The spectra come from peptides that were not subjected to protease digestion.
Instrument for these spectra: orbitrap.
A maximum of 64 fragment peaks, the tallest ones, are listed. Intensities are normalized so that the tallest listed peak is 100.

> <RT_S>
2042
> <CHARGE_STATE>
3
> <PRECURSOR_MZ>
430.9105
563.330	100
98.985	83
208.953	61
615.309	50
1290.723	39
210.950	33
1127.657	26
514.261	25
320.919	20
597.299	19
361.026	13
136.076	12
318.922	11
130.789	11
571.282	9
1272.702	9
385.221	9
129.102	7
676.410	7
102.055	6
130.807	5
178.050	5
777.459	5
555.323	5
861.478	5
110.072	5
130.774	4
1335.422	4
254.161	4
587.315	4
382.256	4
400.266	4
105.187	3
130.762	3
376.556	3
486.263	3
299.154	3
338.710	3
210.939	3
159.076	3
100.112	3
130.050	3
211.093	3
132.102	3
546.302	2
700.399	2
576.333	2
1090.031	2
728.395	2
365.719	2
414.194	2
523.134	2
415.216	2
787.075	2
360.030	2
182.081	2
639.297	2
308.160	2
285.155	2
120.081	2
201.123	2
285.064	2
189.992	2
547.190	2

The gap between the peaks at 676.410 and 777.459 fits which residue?
Difference 101.049, in line with threonine (T) (residue mass 101.048).

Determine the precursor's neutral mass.
1289.710 Da, where the mass equals 3 times (m/z − 1.00728).

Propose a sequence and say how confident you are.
{"REVETLPRKY": "99%"}

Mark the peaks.
imm(E) at 102.055, imm(Y) at 136.076, y1 at 182.081, b5-H2O++ at 299.154, b5++ at 308.160, y5++ at 338.710, internal PRK at 382.256, b3 at 385.221, a4 at 486.263, b4 at 514.261, y4-NH3 at 546.302, b9++ at 555.323, y4 at 563.330, a5 at 587.315, b5-H2O at 597.299, b5 at 615.309, y5 at 676.410, a6 at 700.399, b6 at 728.395, y6 at 777.459, parent at 1290.723

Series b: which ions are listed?
b3, b4, b5, b6 and b9.

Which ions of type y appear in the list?
y1, y4, y5 and y6.

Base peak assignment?
Ion: y4. m/z: 563.330. Corresponds to the last 4 residues (PRKY), charge 1+.

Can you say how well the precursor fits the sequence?
The calculated m/z comes out at 430.9103, for an error of +0.4 ppm.